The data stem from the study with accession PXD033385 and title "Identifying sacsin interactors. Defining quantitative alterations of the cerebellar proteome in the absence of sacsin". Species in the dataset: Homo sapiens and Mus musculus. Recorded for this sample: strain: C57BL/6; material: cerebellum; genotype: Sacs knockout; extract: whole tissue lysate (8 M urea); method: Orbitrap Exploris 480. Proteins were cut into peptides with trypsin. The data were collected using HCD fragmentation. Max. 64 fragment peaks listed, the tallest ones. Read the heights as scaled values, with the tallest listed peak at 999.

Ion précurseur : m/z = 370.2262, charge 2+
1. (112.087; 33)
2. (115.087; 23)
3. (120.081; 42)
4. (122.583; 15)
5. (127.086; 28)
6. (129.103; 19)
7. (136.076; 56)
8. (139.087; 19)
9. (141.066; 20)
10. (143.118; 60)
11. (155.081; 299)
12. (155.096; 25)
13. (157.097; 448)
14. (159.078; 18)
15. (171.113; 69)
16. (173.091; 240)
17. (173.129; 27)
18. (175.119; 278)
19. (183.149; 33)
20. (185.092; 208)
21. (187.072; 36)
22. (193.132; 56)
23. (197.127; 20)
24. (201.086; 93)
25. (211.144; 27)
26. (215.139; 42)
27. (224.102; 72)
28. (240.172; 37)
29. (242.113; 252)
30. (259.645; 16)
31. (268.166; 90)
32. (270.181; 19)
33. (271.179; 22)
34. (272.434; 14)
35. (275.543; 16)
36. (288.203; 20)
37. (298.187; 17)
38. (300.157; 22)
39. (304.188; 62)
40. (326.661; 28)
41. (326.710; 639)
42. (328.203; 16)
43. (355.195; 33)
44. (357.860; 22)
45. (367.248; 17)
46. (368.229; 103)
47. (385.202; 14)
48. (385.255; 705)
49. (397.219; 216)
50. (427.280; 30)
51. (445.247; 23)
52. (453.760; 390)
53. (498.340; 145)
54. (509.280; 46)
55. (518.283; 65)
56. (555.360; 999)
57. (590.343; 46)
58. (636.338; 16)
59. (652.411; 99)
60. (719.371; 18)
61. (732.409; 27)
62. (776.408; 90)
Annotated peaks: y1 175.12; y2 288.20; y3 385.26; y4 498.34; y5 555.36; y6 652.41; y6^2+ 326.71; b2 185.09; b3 242.11; b4 355.20; y2-NH3 271.18; y3-NH3 368.23; b3-H2O 224.10; a2 157.10; PG-CO internal 127.09; GL-CO internal 143.12; PG internal 155.08; GL internal 171.11; LP-CO internal 183.15; LP internal 211.14; PGL internal 268.17; immonium R-NH3 112.09
Leading candidate: SPGLPIR
Reliability: possible, 50%
Close rivals: SPGLPLR [possible, 50%]
Leucine and isoleucine cannot be told apart here.
Precursor neutral mass: 738.438 Da